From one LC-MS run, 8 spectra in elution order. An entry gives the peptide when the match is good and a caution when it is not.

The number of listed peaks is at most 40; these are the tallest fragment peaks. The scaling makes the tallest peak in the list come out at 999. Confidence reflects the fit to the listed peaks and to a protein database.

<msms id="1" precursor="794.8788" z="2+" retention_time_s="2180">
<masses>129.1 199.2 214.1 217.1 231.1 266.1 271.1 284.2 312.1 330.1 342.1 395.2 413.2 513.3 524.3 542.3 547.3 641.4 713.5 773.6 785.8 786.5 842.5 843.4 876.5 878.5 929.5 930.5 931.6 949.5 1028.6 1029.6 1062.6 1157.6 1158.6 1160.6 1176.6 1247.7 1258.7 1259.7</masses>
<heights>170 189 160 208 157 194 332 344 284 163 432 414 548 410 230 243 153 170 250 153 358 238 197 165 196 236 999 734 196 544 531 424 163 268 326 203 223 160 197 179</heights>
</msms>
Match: (+43.01)-INAANIATDDERDK 0.90
Matched peaks:
y4: 547.3
y7: 878.5
y8: 949.5
y9: 1062.6
y10: 1176.6
y11: 1247.7
b2: 271.1
b3: 342.1
b4: 413.2
b4-H2O: 395.2
a1 or y1-H2O: 129.1
prec-H2O^2: 785.8

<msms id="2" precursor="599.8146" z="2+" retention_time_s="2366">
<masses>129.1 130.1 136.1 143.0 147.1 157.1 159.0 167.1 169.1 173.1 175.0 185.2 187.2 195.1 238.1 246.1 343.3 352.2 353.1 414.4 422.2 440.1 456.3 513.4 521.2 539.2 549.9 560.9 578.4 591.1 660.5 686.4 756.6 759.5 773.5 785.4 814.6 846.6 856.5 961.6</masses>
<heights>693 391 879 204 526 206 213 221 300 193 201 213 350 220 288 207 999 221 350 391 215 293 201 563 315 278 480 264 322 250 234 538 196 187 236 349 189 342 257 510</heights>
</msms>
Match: (+43.01)-GHDSVFVAPVK 0.85
Matched peaks:
y1: 147.1
y2: 246.1
y3: 343.3
y4: 414.4
y5: 513.4
y6: 660.5
y7: 759.5
y8: 846.6
y9: 961.6
y10^2: 549.9
b2: 238.1
b3: 353.1
b4: 440.1
b5: 539.2
b6: 686.4
b7: 785.4
b8: 856.5
y1-H2O: 129.1
b4-H2O: 422.2
b5-H2O: 521.2
prec-H2O^2: 591.1

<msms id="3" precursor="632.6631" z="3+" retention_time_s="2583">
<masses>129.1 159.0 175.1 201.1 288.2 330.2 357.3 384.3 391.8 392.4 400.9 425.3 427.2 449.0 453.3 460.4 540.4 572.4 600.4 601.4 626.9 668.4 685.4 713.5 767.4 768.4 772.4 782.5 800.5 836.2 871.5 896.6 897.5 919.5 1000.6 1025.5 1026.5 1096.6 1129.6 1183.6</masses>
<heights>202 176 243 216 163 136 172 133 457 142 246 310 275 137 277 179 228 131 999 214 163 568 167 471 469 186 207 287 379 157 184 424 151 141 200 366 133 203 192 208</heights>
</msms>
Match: (+57.02)-RAPAFLSAEEVQDHLR 0.55
Matched peaks:
y1: 175.1
y2: 288.2
y3: 425.3
y4: 540.4
y5: 668.4
y6: 767.4
y6^2: 384.3
y7: 896.6
y7^2: 449.0
y8: 1025.5
y9: 1096.6
y10: 1183.6
b4: 453.3
b5: 600.4
b6: 713.5
b6^2: 357.3
b7: 800.5
b7^2: 400.9
b8: 871.5
b9: 1000.6
b10: 1129.6
b7-H2O: 782.5
a5: 572.4
a6: 685.4
b8-H2O^2 or y11-H2O^3: 427.2
prec-H2O^3: 626.9
b5 M+1: 601.4
y6 M+1: 768.4
y7 M+1: 897.5
y8 M+1: 1026.5

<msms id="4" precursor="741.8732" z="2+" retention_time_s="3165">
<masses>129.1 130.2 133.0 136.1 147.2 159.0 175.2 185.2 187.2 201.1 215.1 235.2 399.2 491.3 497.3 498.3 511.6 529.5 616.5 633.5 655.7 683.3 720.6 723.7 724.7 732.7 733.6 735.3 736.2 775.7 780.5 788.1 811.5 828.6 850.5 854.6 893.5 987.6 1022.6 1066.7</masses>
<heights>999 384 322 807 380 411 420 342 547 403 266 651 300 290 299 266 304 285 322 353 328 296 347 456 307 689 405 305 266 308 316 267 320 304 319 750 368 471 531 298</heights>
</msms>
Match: (+43.01)-EWHHFLVVNMK 0.85
Matched peaks:
y1: 147.2
y4: 491.3
y7: 850.5
y8: 987.6
b5: 780.5
b6: 893.5
y1-H2O: 129.1
prec-H2O^2: 732.7
W immonium: 159.0

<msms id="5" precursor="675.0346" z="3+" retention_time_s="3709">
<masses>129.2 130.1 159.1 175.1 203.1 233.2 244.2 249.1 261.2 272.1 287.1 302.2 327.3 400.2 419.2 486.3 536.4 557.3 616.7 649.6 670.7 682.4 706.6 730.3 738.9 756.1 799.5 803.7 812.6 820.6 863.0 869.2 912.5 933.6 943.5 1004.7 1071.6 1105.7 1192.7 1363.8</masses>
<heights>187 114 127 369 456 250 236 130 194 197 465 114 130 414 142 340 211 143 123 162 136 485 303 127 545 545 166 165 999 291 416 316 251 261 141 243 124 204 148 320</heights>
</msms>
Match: (+43.01)-DQLIVNLLKEEQAPQNK 0.85
Matched peaks:
y2: 261.2
y4: 486.3
y5: 557.3
y8: 943.5
y9: 1071.6
y9^2: 536.4
y11^2: 649.6
y12^2: 706.6
y13^2: 756.1
y14^2: 812.6
y15^2: 869.2
b1: 159.1
b2: 287.1
b3: 400.2
y1-H2O: 129.2
y14-H2O^2: 803.7
b10-NH3: 1192.7

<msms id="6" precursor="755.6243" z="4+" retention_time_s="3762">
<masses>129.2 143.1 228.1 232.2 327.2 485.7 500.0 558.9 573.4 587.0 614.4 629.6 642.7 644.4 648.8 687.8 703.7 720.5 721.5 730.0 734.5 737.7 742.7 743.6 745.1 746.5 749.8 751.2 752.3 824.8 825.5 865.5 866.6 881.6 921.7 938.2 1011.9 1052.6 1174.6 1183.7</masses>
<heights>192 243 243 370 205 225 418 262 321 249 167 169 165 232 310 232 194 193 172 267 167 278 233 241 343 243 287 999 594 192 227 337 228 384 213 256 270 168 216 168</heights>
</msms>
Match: (+43.01)-VDDKVNFHFILFNNVDGHLYELDGR 0.65
Matched peaks:
y2: 232.2
y7: 865.5
y10: 1174.6
y14^2: 824.8
y15^2: 881.6
y16^2: 938.2
y17^2: 1011.9
y18^3: 720.5
y23^3: 921.7
b1: 143.1
b8^2: 500.0
b9^2: 573.4
y6-H2O: 734.5
y7 M+1: 866.6

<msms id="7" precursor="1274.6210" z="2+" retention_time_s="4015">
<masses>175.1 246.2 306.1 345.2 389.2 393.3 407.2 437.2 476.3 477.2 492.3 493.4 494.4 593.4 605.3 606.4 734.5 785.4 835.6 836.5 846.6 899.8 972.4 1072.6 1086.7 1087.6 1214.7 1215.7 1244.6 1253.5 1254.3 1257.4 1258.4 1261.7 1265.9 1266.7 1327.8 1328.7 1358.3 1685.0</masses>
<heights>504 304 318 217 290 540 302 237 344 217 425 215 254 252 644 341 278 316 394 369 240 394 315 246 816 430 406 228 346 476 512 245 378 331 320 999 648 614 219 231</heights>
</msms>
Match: (+43.01)-DFTSEQIDEILQNHTEIVFAR 0.45
Matched peaks:
y1: 175.1
y2: 246.2
y3: 393.3
y4: 492.3
y5: 605.3
y6: 734.5
y7: 835.6
y8: 972.4
y9: 1086.7
y10: 1214.7
y11: 1327.8
y13^2: 785.4
y14: 1685.0
y15^2: 899.8
b2: 306.1
b3: 407.2
b4: 494.4
b3-H2O: 389.2
prec-H2O^2: 1265.9
y5 M+1: 606.4
y9 M+1: 1087.6
y10 M+1: 1215.7
y11 M+1: 1328.7

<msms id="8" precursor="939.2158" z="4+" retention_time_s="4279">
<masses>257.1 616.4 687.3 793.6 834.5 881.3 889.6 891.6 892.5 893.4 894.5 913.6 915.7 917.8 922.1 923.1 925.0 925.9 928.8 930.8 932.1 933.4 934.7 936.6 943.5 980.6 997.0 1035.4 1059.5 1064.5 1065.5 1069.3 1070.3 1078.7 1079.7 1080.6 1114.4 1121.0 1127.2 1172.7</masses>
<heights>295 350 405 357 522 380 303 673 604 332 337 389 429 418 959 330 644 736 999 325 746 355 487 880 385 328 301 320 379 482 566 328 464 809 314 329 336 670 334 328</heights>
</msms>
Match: TKEQVMLLIDIELAYMNTNHEDFIGFANAQQR picked at isotope +1 0.35 or TKEQVMLLIDIELAYMNTN(+0.98)HEDFIGFANAQQR 0.20 or TKEQVMLLIDIELAYMN(+0.98)TNHEDFIGFANAQQR 0.20
Matched peaks, taking the likeliest candidate:
y5: 616.4
y6: 687.3
y7: 834.5
y8: 891.6
y17^2: 997.0
y18^2: 1078.7
y19^2: 1114.4
b8: 943.5
b15^2: 881.3
prec-H2O^4: 934.7

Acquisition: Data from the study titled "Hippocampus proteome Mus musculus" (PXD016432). Species sampled: Mus musculus. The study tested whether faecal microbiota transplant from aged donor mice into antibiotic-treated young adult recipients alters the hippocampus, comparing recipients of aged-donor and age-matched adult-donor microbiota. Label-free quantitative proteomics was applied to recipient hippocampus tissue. Digest: trypsin. Instrument and fragmentation method: Orbitrap Fusion ETD, HCD. Fragment tolerance: 0.5 m/z.